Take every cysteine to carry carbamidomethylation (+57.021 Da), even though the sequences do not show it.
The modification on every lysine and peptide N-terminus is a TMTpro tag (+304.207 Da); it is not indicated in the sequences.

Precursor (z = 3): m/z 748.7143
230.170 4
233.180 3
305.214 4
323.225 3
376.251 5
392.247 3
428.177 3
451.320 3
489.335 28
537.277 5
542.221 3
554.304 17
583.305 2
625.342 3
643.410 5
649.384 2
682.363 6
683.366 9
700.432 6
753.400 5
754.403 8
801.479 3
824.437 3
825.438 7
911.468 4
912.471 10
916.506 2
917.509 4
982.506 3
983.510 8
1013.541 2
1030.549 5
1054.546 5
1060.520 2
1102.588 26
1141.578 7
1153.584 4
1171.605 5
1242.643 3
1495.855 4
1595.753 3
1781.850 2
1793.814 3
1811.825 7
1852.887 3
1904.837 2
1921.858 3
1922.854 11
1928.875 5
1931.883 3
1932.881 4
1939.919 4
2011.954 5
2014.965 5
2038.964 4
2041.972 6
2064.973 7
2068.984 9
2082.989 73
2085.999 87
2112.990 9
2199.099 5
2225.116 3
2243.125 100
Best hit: not identified
Neutral mass: 2243.121 Da

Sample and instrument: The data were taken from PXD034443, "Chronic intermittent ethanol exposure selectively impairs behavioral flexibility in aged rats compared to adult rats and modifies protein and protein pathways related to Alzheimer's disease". The material is from Rattus norvegicus. The peptides result from digestion with trypsin. Instrument of acquisition: Q Exactive HF.